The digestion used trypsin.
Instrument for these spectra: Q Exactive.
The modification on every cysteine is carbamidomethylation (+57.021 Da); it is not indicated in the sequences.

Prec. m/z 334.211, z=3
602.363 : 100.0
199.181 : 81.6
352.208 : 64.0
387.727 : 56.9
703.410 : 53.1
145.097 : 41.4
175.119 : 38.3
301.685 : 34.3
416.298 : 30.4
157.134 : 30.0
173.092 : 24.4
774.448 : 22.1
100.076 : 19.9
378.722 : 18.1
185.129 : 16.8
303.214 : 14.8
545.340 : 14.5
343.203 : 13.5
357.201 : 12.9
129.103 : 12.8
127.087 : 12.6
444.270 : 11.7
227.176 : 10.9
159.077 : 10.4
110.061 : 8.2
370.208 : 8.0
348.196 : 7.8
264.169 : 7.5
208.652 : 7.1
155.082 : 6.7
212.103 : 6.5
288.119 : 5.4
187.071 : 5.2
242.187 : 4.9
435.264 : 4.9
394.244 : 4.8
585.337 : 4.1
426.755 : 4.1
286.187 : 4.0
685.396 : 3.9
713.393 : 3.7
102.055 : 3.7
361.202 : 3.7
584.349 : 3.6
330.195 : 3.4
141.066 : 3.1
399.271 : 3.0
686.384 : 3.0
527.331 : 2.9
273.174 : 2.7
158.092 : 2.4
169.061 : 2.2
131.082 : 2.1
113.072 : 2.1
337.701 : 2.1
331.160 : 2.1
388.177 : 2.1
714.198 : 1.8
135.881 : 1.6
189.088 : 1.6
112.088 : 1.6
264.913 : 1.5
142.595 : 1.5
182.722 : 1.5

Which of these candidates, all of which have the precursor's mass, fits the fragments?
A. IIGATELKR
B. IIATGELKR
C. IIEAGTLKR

Option B.

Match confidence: confident
Peak identities:
y1 175.119
y2 303.214
y3 416.298
y3++ 208.652
y4 545.340
y4++ 273.174
y5 602.363
y5++ 301.685
y6 703.410
y6++ 352.208
y7 774.448
y7++ 387.727
y8++ 444.270
b2 227.176
y1-NH3 158.092
y2-NH3 286.187
y3-NH3 399.271
y4-H2O 527.331
y4-H2O++ 264.169
y5-H2O 584.349
y5-NH3 585.337
y6-H2O 685.396
y6-NH3 686.384
y6-H2O++ 343.203
y7-H2O++ 378.722
y8-H2O++ 435.264
a2 199.181
internal TG-CO 131.082
internal TG-H2O 141.066
internal AT-CO 145.097
internal AT-H2O 155.082
internal IA-CO 157.134
internal TG 159.077
internal GE-H2O 169.061
internal AT 173.092
internal IA 185.129
internal GE 187.071
internal LK 242.187
internal TGE 288.119
immonium E 102.055
immonium R-NH3 112.088